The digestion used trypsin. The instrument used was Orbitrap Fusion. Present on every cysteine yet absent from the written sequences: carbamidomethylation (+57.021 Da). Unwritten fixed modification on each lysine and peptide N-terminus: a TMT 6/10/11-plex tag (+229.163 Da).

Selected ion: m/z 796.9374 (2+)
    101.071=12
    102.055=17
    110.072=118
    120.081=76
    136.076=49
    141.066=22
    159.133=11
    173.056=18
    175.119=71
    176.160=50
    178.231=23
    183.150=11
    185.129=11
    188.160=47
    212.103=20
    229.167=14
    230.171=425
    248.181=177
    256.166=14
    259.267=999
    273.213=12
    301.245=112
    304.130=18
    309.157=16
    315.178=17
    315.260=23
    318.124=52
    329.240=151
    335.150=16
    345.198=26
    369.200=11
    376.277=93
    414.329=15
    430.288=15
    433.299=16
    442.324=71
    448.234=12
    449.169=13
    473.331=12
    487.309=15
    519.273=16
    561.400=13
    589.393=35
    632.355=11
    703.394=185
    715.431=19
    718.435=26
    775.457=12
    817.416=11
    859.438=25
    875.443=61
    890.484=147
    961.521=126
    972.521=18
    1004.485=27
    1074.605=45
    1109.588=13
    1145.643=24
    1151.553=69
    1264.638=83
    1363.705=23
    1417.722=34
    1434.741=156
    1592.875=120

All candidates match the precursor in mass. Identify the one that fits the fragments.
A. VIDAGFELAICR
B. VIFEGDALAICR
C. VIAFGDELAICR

The peptide is VIFEGDALAICR (B). Matched b and y ion counts: 12 for A, 19 for B and 12 for C.

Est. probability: 99%
Assigned peaks: 102.06 immonium E; 120.08 immonium F; 175.12 y1; 230.17 tag ion; 256.17 int. ALA; 301.25 a1; 318.12 y2-NH3; 329.24 b1; 335.15 y2; 414.33 a2; 442.32 b2; 448.23 y3; 449.17 int. FEGD; 519.27 y4; 561.40 a3; 589.39 b3; 632.36 y5; 703.39 y6; 718.44 b4; 775.46 b5; 875.44 y8; 890.48 b6; 961.52 b7; 1004.49 y9; 1074.61 b8; 1145.64 b9; 1151.55 y10; 1264.64 y11; 1592.88 p